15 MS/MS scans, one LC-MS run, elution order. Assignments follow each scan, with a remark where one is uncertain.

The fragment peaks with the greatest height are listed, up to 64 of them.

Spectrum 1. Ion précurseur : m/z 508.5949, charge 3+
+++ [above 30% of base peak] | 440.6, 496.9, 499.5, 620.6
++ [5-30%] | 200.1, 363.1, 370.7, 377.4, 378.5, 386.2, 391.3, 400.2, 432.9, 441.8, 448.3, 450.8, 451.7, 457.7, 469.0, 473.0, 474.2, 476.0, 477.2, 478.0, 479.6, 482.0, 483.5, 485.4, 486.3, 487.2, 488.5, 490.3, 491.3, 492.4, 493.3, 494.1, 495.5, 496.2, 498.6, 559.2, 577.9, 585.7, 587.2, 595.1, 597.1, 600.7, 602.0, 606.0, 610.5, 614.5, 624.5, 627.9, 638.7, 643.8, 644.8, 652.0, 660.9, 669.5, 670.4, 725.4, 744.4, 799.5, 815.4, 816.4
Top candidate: ADVK(cam)GGTLTQYEGK [very low, 30%]; else (cam)-ADVKGGTLTQYEGK [very low, 30%]; else AD(cam)VKGGTLTQYEGK [very low, 10%]; else something else [very low, 30%]
What each peak is under the best match:
b(8)^2	400.2
b(9)^2	450.8
y(4)	496.2
y(5)	624.5
y(12)^2	669.5
y(6)	725.4
b(8)	799.5

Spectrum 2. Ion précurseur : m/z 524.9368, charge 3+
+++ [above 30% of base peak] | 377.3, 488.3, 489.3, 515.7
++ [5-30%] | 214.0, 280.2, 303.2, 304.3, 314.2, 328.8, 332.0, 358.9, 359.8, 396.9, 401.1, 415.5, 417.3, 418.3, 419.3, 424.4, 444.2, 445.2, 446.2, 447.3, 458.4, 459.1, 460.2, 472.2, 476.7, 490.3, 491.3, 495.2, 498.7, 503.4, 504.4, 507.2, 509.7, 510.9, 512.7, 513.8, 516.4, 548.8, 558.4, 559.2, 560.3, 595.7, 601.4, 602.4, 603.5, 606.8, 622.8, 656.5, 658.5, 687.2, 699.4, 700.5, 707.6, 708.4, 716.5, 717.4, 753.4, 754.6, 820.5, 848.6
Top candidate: SIK(cam)GYTLPPHC(cam)SR [very low, 20%]; else (cam)-SIKGYTLPPHC(cam)SR [very low, 20%]; else something else [low, 60%]
What each peak is under the best match:
y(4)^2	280.2
y(5)^2	328.8
y(6)^2	377.3
y(4)	559.2
y(5) or b(11)^2	656.5
y(11)^2	687.2
b(6)	707.6
y(6)	753.4
y(6)+i	754.6
b(7)	820.5

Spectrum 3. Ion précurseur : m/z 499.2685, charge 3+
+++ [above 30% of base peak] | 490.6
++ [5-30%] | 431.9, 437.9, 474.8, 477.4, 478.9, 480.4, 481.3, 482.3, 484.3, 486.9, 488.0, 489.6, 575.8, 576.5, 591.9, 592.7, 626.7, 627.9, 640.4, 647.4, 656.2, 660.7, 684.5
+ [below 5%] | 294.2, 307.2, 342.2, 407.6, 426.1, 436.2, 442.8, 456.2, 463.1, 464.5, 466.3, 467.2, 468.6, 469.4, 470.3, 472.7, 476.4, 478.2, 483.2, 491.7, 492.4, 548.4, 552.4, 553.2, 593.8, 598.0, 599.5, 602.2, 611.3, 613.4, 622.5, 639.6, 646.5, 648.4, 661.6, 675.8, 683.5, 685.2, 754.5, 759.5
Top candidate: KIAK(cam)DEGANAFFK [very low, 30%]; else KIAKD(cam)EGANAFFK [very low, 20%]; else something else [low, 50%]
What each peak is under the best match:
y(2)	294.2
b(4)-17	481.3
b(4)-17+i	482.3
y(9)-18^2	490.6
b(5)	613.4
y(11)^2	627.9
y(12)^2	684.5

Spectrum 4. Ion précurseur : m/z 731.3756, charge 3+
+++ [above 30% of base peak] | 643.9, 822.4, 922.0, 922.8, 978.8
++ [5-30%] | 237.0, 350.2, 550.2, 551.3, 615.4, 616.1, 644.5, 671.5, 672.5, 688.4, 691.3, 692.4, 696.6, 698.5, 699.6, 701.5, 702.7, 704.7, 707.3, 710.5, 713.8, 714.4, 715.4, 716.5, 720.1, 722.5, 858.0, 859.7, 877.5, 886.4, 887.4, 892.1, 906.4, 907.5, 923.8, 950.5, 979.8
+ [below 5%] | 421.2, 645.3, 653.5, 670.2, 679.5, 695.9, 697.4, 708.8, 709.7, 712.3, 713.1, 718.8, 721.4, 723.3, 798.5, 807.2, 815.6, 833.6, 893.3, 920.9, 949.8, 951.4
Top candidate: no reliable match

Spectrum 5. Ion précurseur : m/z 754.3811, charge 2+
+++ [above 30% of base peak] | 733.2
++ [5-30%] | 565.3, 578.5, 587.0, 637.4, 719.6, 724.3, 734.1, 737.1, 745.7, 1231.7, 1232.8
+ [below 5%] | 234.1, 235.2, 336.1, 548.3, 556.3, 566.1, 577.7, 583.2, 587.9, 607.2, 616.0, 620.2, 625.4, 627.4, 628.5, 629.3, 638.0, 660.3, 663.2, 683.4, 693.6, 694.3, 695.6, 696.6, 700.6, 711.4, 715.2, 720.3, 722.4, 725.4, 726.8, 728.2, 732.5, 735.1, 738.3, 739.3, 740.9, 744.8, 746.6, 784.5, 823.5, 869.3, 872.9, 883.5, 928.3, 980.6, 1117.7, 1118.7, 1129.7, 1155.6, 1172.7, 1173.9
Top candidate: SFTPDHVVYAR(cit)SK [moderate, 80%]; else something else [very low, 20%]
What each peak is:
y(2)	234.1
b(3)	336.1
y(10)^2	587.0
y(5)-18	607.2
y(5)	625.4
y(11)^2	637.4
y(6)	724.3
y(6)+i	725.4
b(8)	883.5
y(10)	1172.7

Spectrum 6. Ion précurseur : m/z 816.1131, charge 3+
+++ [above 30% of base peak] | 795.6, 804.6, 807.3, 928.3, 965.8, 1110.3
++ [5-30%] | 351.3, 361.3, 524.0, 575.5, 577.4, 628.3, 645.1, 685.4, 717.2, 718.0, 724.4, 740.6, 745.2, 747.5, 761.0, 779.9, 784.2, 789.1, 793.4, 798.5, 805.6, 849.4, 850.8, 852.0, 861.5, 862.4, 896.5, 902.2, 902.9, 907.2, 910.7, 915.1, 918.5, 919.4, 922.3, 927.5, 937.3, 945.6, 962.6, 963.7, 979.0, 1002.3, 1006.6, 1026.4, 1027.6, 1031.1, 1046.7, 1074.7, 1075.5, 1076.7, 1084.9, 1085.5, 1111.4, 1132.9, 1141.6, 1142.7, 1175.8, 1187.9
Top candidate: QVASMTKPTTIIEK(cam)NGDTITIK [low, 55%]; else QVASMTKPTTIIEKNGD(cam)TITIK [very low, 15%]; else something else [very low, 30%]
What each peak is under the best match:
y(3)	361.3
y(5)	575.5
y(11)^2	645.1
y(7)	747.5
b(14)^2 or y(14)-18^2	793.4
b(15)^2 or y(15)^2	850.8
y(8)	861.5
y(16)^2	915.1
b(9)-17 or b(17)-18^2	927.5
y(17)^2	965.8
y(18)^2	1031.1
y(9)	1046.7
y(19)^2	1074.7
y(20)^2	1110.3
y(10)	1175.8

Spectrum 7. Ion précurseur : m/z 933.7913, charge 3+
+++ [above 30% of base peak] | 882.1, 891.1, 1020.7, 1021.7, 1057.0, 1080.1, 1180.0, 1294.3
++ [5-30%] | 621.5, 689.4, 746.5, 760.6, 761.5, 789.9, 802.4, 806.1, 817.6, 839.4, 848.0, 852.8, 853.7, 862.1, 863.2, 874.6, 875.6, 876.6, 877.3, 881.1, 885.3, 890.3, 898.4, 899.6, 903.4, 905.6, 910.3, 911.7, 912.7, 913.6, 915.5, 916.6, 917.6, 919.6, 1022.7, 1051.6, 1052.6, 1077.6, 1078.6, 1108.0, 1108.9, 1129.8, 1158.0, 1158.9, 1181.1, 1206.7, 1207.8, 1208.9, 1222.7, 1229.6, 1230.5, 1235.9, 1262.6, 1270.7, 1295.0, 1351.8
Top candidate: no peptide assigned

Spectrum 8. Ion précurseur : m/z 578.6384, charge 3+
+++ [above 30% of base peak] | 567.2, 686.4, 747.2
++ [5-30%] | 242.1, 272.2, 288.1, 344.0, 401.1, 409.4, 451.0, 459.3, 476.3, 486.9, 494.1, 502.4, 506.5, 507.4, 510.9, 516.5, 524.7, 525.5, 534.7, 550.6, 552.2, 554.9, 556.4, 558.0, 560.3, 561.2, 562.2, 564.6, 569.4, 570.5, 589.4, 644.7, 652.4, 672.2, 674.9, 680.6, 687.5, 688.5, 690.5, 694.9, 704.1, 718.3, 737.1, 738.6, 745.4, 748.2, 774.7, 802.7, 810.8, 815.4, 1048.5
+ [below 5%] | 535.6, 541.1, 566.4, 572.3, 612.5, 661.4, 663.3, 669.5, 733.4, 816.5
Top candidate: LQGGK(cam)DFNMPLTISR [low, 40%]; else LQGGKD(cam)FNMPLTISR [very low, 20%]; else LQGGKDFNM(cam)PLTISR [very low, 5%]; else something else [very low, 35%]
What each peak is under the best match:
b(2)	242.1
y(6)^2	344.0
y(7)^2	409.4
b(8)^2 or y(4)-17	459.3
y(4)	476.3
b(9)^2	524.7
y(5)	589.4
b(12)^2	680.6
y(6)	686.4
y(6)+i	687.5
y(12)^2	718.3
b(13)^2	737.1
y(13)^2	747.2
y(14)^2	810.8
b(9)	1048.5

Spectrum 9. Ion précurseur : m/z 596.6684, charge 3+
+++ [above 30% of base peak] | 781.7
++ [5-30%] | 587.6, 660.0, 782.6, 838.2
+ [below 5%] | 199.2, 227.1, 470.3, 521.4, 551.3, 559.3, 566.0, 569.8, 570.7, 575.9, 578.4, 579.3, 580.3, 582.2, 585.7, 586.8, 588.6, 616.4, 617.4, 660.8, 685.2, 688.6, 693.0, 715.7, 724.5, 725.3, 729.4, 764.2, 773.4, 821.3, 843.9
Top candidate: EPNKFVVPRTVM(ox)IGGK [high, 85%]; else something else [very low, 15%]
Molecular formula: C80H134N22O22S; Matched intensity: 65%
What each peak is:
a(2)	199.2
b(2)	227.1
y(11)^2	586.8
y(12)^2	660.0
y(13)^2	724.5
y(14)^2	781.7

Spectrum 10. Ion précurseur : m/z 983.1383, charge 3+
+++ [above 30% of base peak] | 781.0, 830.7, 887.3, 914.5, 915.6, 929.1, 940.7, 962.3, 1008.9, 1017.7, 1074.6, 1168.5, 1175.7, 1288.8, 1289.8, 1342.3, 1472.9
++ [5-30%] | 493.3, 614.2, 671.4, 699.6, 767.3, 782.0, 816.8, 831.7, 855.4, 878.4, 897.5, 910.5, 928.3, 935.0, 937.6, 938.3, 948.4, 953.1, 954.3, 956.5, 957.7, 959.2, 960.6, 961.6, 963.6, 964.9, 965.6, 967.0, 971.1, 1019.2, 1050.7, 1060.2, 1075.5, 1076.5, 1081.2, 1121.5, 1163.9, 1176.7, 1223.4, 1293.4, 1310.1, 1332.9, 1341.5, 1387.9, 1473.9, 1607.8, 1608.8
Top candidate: AGHPFM(ox)W(kyn)NEHLGYVLTC(cam)PSNLGTGLR [moderate, 70%]; else AGHP(ox)FMW(kyn)NEHLGYVLTC(cam)PSNLGTGLR [very low, 15%]; else something else [very low, 15%]
Source protein: Creatine kinase M-type (Ckm, P07310)
What each peak is under the best match:
b(10)^2 or y(17)-18^3	614.2
b(12)^2	699.6
b(13)^2	781.0
b(14)^2	830.7
b(15)^2	887.3
y(9)-17	897.5
y(9)	914.5
y(9)+i	915.6
b(16)^2	937.6
y(24)^3	940.7
b(8)	961.6
b(17)^2	1017.7
y(10)	1074.6
y(10)+i	1075.5
y(11)	1175.7
y(11)+i	1176.7
b(21)^2	1223.4
y(12)	1288.8
y(12)+i	1289.8
y(22)^2 or b(23)-18^2	1293.4
y(13)	1387.9
y(15)	1607.8
y(15)+i	1608.8

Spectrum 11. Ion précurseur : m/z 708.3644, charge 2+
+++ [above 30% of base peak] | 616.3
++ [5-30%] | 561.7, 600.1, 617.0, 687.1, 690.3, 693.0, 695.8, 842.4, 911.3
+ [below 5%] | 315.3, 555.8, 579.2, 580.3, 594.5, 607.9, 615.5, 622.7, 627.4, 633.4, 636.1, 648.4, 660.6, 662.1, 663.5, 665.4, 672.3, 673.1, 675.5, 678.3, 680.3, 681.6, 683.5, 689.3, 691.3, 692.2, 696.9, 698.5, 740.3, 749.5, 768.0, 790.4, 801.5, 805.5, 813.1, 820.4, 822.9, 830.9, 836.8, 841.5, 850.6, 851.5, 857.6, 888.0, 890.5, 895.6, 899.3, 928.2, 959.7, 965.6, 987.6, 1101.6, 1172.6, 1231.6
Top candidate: ALPFWN(deam)EEIAPK [moderate, 70%]; else something else [very low, 30%]
What each peak is:
y(3)	315.3
b(5)	615.5
y(10)^2	616.3
y(7)	801.5
b(7)-18	841.5
b(7)-17	842.4
y(8)	987.6
b(9)	1101.6
b(10)	1172.6
y(10)	1231.6

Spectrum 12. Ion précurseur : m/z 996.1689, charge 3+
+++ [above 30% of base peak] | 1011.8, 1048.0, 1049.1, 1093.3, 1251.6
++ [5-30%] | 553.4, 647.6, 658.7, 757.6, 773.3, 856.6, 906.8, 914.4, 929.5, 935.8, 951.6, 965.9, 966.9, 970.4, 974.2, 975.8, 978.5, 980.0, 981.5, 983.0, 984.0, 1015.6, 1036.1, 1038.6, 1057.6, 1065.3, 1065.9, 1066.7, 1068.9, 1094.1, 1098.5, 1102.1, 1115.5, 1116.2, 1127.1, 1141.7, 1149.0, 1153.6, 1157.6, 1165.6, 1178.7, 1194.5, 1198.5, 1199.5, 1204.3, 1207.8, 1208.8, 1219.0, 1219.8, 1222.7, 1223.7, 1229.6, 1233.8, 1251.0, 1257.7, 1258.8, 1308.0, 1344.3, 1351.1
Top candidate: none found

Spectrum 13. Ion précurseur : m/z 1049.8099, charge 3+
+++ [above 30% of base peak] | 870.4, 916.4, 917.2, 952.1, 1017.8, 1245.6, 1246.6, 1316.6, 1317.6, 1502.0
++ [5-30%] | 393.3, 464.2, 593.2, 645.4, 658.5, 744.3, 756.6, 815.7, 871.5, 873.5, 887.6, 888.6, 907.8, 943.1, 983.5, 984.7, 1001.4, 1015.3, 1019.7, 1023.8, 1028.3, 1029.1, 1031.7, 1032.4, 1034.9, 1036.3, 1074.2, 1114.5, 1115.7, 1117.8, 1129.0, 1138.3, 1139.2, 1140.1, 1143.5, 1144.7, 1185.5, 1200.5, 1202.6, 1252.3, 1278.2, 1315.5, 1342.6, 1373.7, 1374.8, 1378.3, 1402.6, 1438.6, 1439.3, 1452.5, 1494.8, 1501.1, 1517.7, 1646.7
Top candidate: unknown

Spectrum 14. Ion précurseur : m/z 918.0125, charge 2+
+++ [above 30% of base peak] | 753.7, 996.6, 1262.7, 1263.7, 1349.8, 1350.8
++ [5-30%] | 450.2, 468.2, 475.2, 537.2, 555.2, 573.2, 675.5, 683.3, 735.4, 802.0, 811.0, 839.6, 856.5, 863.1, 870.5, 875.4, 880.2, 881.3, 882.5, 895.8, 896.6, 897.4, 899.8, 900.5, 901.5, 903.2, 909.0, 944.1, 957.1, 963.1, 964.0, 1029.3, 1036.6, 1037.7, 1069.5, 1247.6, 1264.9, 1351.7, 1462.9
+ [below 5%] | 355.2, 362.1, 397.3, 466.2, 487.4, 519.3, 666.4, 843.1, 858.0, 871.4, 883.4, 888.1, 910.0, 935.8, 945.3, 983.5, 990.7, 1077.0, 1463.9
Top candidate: none found

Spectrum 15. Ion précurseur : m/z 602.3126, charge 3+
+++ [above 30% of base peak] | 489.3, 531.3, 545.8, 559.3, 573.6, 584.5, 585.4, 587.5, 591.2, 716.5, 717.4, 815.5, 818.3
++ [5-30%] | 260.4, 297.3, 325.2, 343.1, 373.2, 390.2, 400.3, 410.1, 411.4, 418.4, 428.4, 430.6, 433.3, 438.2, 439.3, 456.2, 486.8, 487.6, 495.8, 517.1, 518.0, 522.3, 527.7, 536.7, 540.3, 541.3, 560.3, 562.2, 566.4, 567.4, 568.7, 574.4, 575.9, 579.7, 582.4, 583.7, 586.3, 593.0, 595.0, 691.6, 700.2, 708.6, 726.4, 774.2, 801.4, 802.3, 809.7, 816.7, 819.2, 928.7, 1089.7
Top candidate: GLSDGEW(kyn)QLVLNVWGK [high, 85%]; else something else [very low, 15%]
Molecular formula: C82H125N21O25; Matched intensity: 32%; Source protein: Myoglobin (Mb, P04247)
What each peak is:
b(4)	373.2
y(3)	390.2
y(4)	489.3
b(9)^2	495.8
b(6)	559.3
b(6)+i	560.3
b(11)-18^2	593.0
y(6)	716.5
y(6)+i	717.4
b(14)^2	801.4
y(7)	815.5
y(14)^2	818.3
y(8)	928.7
b(10)	1089.7

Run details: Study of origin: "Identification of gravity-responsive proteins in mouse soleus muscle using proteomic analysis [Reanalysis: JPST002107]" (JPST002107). The sample is from Mus musculus. Proteomic study of mouse soleus muscle under altered gravity (spaceflight, hypergravity and hindlimb unloading) to find gravity-responsive proteins linked to muscle and bone loss. Muscles from male C57BL/6J mice were analysed against matched controls, and soluble and insoluble protein fractions appear to have been measured separately. Sample details: strain: C57BL/6J; material: soleus muscle; treatment: hypergravity. Proteolysis was carried out with trypsin. Mass spectrometer: LTQ Orbitrap Elite. Fragments were measured at unit resolution, so match them within 0.5 m/z.